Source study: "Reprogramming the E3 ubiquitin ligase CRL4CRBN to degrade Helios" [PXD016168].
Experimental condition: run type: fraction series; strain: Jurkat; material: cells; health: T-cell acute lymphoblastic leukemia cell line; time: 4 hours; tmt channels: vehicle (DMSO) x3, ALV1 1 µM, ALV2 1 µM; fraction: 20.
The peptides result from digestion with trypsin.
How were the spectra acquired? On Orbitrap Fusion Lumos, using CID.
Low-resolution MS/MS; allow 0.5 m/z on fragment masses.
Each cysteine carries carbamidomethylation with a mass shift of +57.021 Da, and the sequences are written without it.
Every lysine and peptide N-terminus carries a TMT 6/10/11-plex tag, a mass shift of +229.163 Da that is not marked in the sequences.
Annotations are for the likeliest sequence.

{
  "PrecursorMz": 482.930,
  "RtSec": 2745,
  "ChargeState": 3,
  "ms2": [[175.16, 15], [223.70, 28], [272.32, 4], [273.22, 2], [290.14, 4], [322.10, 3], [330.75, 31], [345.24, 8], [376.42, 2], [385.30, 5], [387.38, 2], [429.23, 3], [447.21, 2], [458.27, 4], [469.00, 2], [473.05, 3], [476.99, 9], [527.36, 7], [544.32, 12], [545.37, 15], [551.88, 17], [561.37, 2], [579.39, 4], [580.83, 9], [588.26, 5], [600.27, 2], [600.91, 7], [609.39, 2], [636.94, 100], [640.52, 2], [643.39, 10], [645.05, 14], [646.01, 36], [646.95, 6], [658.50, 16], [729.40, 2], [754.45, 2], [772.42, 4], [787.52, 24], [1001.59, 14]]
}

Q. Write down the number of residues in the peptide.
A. The peptide has 10 residues.

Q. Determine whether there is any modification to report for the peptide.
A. None.

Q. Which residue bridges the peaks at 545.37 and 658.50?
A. Here the gap is 113.13, a match for leucine or isoleucine (L/I) with its residue mass of 113.08.

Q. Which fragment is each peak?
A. 636.94 -> b_9 2+ | 330.75 -> y_5 2+ | 223.70 -> y_3 2+ | 787.52 -> b_5 | 551.88 -> y_9 2+ | 658.50 -> b_4 | 545.37 -> b_3 | 175.16 -> y_1 | 1001.59 -> b_7 | 544.32 -> y_4-NH3 | 643.39 -> y_5-NH3 | 476.99 -> prec-H2O 3+ | 345.24 -> b_1 | 527.36 -> b_3-H2O | 385.30 -> b_5-H2O 2+ | 458.27 -> b_2 | 290.14 -> y_2 | 772.42 -> y_6-NH3 | 579.39 -> b_8 2+ | 429.23 -> y_3-NH3 | 640.52 -> b_4-H2O | 561.37 -> y_4

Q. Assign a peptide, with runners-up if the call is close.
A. DLSLEVDRDR (very high)

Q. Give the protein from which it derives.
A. E3 ubiquitin-protein ligase UBR5 (UBR5, O95071), residues 2239 to 2248.